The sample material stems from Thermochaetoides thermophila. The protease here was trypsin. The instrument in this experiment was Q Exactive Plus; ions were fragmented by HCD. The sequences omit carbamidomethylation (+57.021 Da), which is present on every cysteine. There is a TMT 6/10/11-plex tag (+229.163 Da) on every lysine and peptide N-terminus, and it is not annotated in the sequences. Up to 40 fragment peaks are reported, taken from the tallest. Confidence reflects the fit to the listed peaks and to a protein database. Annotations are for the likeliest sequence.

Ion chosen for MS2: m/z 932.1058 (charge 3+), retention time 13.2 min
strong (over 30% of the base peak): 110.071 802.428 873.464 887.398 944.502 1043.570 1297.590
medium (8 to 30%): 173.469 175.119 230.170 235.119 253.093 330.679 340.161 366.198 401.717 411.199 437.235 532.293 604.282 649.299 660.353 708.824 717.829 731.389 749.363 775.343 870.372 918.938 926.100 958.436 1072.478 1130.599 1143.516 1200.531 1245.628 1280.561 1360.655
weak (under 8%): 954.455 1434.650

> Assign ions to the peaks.
175.119,y1
604.282,y5
887.398,y8
958.436,y9
1072.478,y10
1143.516,y11
1200.531,y12
1297.590,y13
649.299,y13^2
1434.650,y14
717.829,y14^2
775.343,y15^2
532.293,b3
660.353,b4
731.389,b5
802.428,b6
873.464,b7
944.502,b8
1043.570,b9
1130.599,b10
1245.628,b11
1360.655,b12
749.363,b13^2
918.938,b17^2
954.455,b18^2
870.372,y8-NH3
1280.561,y13-NH3
708.824,y14-H2O^2
926.100,prec-H2O^3
235.119,internal HP
253.093,internal DH
340.161,internal PGAN
411.199,internal PGANA
110.071,imm. H
230.170,intact tag

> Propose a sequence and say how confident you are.
SSQQAAAAVSN(deam)DHPGANAPGESNNNR, 0.99